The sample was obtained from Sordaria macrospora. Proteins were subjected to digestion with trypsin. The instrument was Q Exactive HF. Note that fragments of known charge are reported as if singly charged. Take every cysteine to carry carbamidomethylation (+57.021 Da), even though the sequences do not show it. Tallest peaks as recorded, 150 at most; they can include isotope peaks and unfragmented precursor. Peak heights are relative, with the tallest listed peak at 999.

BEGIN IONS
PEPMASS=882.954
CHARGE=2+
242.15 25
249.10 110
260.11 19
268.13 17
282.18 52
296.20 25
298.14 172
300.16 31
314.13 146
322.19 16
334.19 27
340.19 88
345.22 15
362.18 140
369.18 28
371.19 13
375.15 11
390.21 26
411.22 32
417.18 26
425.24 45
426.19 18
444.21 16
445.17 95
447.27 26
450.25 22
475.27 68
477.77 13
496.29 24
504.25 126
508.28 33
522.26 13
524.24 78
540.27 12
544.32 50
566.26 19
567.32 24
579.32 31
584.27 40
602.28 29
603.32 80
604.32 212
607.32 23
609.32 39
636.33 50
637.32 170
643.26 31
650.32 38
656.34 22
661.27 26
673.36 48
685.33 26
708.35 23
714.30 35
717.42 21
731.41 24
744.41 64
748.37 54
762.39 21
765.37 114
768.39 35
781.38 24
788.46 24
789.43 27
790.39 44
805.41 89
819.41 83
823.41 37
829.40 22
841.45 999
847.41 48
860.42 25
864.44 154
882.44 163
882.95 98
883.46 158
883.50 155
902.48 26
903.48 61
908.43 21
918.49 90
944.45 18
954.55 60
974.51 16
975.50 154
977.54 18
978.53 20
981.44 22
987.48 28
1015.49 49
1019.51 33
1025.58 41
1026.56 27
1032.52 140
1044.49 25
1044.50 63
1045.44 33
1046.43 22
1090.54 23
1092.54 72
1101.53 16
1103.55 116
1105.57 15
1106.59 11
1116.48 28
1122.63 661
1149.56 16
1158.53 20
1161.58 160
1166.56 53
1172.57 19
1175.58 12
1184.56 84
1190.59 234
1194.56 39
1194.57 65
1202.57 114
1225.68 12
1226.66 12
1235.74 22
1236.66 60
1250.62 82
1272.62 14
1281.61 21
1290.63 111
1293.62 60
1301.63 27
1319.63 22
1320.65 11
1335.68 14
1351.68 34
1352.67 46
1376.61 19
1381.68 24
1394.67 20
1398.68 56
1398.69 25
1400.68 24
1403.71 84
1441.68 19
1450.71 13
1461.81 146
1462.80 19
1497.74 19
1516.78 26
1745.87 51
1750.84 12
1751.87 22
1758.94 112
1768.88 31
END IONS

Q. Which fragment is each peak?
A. y6 = 748.37, y7 +A = 819.41, y8 +V = 918.49, y9 +G = 975.50, y10 +W = 1161.58, y11 +E = 1290.63, y12 +L = 1403.71, y13 +I = 1516.78, b2 +[-17.0265]-QH = 249.10, b3 +I = 362.18, b4 +L = 475.27, b5 +E = 604.32, b6 +W = 790.39, b7 +G = 847.41, y11-H2O = 1272.62, b7-H2O = 829.40, b10-NH3 = 1101.53, a3 = 334.19, a4 = 447.27, parent²⁺ = 882.95

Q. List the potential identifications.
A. [-17.0265]-QHILEWGVATEEELK
Estimated confidence: probable

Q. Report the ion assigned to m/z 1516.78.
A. Identity of m/z 1516.78: y13 - the last 13 residues (ILEWGVATEEELK), charge 1+.

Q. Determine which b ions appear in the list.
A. b2, b3, b4, b5, b6 and b7.